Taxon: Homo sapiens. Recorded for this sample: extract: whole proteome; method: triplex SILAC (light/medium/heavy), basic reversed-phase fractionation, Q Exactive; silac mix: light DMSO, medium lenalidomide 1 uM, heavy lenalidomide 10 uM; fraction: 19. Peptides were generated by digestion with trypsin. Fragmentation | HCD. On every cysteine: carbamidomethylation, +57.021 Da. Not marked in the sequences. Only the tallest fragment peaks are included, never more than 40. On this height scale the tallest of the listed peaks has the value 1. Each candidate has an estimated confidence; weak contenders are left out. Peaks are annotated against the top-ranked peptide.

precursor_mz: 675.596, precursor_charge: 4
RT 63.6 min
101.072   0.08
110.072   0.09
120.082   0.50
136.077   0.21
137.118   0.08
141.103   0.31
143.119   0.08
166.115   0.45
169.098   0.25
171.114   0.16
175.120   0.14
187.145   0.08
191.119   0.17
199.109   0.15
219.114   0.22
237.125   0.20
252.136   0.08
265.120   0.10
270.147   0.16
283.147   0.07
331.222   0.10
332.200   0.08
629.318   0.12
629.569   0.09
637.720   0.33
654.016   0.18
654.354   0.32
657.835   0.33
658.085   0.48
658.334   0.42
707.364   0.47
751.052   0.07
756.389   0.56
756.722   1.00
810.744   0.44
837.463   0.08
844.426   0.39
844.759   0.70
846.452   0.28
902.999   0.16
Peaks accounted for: {"175.120": "y1 +R", "331.222": "y2 +R", "166.115": "y2(2+)", "837.463": "y14(2+)", "654.016": "y17(3+) +GQT", "707.364": "y18(3+) +C", "756.389": "y19(3+) +F", "810.744": "y20(3+) +Y", "844.426": "y21(3+) +T", "657.835": "y22(4+) +P", "169.098": "b2 +AP", "270.147": "b3 +T", "252.136": "b3-H2O", "141.103": "a2", "171.114": "int. PT-CO", "199.109": "int. PT", "237.125": "int. TY-CO", "265.120": "int. TY", "101.072": "immonium Q", "120.082": "immonium F", "136.077": "immonium Y", "654.354": "y17(3+) M+1", "658.085": "y22(4+) M+1", "658.334": "y22(4+) M+2", "756.722": "y19(3+) M+1", "844.759": "y21(3+) M+1"}
Match: APTYFCGQTLTFRVETVGQPDRR
Estimated confidence: 90%
Mods: only the fixed ones
Chemical formula: C118H183N35O36S
Intensity explained: 81%
Cleavages seen: 9 of 22
Protein: Cytokine receptor-like factor 3 (CRLF3, Q8IUI8)
Position in protein: 308-330